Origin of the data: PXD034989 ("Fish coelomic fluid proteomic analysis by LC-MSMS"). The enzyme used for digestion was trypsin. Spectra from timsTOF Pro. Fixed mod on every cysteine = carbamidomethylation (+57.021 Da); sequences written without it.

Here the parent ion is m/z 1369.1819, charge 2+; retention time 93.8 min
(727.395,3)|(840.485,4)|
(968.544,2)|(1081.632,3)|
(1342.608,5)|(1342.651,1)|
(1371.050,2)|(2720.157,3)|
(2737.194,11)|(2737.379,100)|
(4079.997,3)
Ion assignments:
1342.608 → y(11)
727.395 → b(7)
840.485 → b(8) +L
968.544 → b(9) +Q
1081.632 → b(10) +I
2737.379 → p
Top candidate: ITGDQVILQINSIPSEDLYCVGFR (60%)